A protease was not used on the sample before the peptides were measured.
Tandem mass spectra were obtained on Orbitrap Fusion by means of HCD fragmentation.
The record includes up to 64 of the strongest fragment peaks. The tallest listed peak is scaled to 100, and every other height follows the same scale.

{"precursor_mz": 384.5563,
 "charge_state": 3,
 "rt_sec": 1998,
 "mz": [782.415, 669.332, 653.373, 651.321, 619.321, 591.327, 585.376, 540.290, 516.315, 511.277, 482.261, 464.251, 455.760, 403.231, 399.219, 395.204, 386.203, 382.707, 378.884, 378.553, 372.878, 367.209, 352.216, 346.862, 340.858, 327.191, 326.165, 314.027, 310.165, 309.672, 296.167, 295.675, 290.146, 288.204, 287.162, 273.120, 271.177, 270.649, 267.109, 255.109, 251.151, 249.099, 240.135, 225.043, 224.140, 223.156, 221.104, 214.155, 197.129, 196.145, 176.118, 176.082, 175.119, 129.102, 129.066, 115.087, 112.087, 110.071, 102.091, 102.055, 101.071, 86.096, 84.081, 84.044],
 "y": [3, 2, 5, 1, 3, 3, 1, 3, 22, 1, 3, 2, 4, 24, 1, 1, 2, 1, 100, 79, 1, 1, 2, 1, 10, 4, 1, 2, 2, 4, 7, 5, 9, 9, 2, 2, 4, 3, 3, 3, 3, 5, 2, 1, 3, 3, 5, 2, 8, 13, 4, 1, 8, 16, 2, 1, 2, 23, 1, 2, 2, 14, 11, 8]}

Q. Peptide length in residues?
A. Residue count: 9.

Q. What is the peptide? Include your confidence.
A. QLKEHLDRL
Chance of being right: 99%

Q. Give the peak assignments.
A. 84.044 imm E-H2O, 84.081 imm K-NH3, 86.096 imm L/I, 101.071 a1, 102.055 imm E, 110.071 imm H, 112.087 imm R-NH3, 214.155 a2, 223.156 int HL-CO, 224.140 b2-H2O, 249.099 int EH-H2O, 251.151 int HL, 267.109 int EH, 271.177 y2-NH3, 288.204 y2, 309.672 b5-H2O(2+), 310.165 b5-NH3(2+), 327.191 y5(2+), 378.553 precursor-H2O(3+), 378.884 precursor-NH3(3+), 382.707 y6-H2O(2+), 386.203 y3-NH3, 395.204 int KEH, 403.231 y3, 455.760 y7(2+), 482.261 b4-NH3, 516.315 y4, 619.321 b5-NH3, 653.373 y5, 782.415 y6